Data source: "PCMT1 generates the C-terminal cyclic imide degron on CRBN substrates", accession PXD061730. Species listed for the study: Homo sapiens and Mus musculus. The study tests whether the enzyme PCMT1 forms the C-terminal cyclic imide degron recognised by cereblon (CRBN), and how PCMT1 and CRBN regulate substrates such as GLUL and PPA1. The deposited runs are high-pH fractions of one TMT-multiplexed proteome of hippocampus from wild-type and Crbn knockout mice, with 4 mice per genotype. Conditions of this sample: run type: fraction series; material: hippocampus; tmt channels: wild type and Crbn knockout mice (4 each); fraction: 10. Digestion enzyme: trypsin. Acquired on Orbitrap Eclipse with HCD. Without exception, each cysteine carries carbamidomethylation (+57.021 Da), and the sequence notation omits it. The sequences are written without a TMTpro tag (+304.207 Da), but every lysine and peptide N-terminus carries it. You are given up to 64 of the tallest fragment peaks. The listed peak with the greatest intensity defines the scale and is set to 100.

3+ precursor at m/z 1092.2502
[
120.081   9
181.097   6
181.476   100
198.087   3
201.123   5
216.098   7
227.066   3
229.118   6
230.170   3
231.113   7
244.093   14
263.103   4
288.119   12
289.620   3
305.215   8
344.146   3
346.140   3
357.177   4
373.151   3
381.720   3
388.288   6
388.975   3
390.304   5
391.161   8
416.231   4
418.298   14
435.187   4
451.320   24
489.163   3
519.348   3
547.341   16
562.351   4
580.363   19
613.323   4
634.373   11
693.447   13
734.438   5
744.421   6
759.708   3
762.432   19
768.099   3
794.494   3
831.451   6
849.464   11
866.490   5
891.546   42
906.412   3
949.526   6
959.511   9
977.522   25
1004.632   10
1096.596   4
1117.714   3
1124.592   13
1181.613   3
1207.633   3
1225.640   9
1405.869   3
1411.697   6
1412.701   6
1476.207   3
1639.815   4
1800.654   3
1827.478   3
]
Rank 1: LESQSQFTADLDQFDQLLPTLEK
Probability: 99%
Next best: n/a
Elemental formula: C134[13C]14H234N30[15N]4O48 | Monoisotopic mass: 3273.7266 Da | Bond coverage: 17 of 22 | Protein: Nuclear receptor coactivator 1 (Ncoa1, P70365) | Position in protein: 807-829 | Measured neutral mass: 3273.729 Da | Residues the ladder does not order: A9-D10, L11-D12, Q13-Q16
Interpreted peaks: 451.320 y1 | 580.363 y2 | 693.447 y3 | 794.494 y4 | 891.546 y5 | 1004.632 y6 | 1117.714 y7 | 418.298 b1 | 547.341 b2 | 634.373 b3 | 762.432 b4 | 849.464 b5 | 977.522 b6 | 1124.592 b7 | 1225.640 b8 | 1411.697 b10 | 1639.815 b12 | 562.351 y2-H2O | 744.421 b4-H2O | 831.451 b5-H2O | 959.511 b6-H2O | 1207.633 b8-H2O | 390.304 a1 | 519.348 a2 | 734.438 a4 | 949.526 a6 | 1096.596 a7 | 198.087 SQ-H2O internal | 201.123 DL-CO internal | 216.098 SQ internal | 229.118 DL internal | 244.093 DQ internal | 263.103 FD internal | 288.119 TAD internal | 344.146 DLD internal | 357.177 LDQ internal | 391.161 DQF internal | 435.187 FTAD internal | 120.081 immonium F | 305.215 tag ion | 1412.701 b10 M+1